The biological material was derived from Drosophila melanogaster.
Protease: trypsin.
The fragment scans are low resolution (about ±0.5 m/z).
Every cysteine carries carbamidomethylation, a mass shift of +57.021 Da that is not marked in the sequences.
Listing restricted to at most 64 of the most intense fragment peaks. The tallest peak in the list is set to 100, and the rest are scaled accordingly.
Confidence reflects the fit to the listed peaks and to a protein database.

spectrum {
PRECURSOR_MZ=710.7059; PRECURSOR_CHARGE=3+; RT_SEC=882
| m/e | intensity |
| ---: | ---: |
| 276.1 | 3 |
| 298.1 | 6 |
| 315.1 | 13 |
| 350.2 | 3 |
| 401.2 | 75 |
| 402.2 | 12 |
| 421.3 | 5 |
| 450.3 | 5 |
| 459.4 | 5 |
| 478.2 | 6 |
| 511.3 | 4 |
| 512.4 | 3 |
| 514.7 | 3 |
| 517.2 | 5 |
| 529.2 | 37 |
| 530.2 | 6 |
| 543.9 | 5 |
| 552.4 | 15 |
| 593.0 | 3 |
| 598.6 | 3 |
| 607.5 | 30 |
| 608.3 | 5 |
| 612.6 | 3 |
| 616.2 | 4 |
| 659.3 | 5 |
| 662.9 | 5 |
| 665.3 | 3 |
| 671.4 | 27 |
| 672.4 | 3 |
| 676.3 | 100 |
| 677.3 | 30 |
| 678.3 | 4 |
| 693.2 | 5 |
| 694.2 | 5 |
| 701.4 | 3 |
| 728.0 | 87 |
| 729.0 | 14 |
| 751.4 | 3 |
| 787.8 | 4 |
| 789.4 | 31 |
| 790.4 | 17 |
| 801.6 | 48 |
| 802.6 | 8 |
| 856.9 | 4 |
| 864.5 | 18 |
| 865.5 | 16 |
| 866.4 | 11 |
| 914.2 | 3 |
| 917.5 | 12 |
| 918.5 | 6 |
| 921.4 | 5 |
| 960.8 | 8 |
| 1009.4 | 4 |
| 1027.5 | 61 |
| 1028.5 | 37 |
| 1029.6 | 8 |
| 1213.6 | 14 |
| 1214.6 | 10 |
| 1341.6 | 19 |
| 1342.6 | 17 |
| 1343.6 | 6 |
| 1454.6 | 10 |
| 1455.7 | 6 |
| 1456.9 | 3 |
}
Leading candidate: LPPLTNDLYWQIFQPER [0.99]
Modified residues: none | Elemental formula: C101H148N24O27 | Matched intensity: 79% | Bond coverage: 9 of 16 | Protein match: Uncharacterized protein, isoform D (Dmel\CG31974, M9PDQ9) | Protein's organism: Drosophila melanogaster | Measured neutral mass: 2129.096 Da | Residues whose order the peaks leave open: L1-L4, T5-D7, P15-R17
Peak assignments:
401.2 → y3
402.2 → y3 isotope
421.3 → b4
459.4 → y7 2+
529.2 → y4
530.2 → y4 isotope
552.4 → y8 2+
607.5 → b10 2+
659.3 → y5-NH3
671.4 → b11 2+
676.3 → y5
677.3 → y5 isotope
728.0 → b12 2+
751.4 → b7
789.4 → y6
790.4 → y6 isotope
801.6 → b13 2+
864.5 → b8
917.5 → y7
918.5 → y7 isotope
1027.5 → b9
1028.5 → b9 isotope
1213.6 → b10
1214.6 → b10 isotope
1341.6 → b11
1342.6 → b11 isotope
1454.6 → b12
1455.7 → b12 isotope